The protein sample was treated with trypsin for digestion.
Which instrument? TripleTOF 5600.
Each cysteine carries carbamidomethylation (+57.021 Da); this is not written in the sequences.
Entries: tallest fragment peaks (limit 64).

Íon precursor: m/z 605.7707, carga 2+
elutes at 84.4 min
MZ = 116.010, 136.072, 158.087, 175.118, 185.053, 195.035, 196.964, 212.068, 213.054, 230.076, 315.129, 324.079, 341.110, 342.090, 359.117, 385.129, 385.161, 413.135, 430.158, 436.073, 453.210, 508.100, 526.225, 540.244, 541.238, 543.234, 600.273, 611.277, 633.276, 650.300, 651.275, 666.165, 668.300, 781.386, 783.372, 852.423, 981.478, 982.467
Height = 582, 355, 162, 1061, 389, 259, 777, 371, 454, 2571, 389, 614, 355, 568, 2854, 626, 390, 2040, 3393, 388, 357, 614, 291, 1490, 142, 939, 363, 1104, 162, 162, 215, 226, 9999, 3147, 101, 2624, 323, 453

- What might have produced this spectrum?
  DNEAIGASYDR
Confidence in the match: 0.99

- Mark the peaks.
  175.118: y1; 212.068: b2-H2O; 213.054: b2-NH3; 230.076: b2; 315.129: int(NEA); 341.110: b3-H2O; 342.090: b3-NH3; 359.117: b3; 413.135: b4-NH3; 430.158: b4; 453.210: y3; 526.225: b5-NH3; 540.244: y4; 543.234: b5; 600.273: b6; 611.277: y5; 650.300: y6-H2O; 651.275: y6-NH3; 668.300: y6; 781.386: y7; 852.423: y8; 981.478: y9

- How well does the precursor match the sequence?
  The calculated m/z comes out at 605.7704, for an error of +0.5 ppm.

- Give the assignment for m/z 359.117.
  m/z 359.117 is due to b3, that is, the first 3 residues (DNE), charge 1+.

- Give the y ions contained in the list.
  y1, y3, y4, y5, y6, y7, y8 and y9.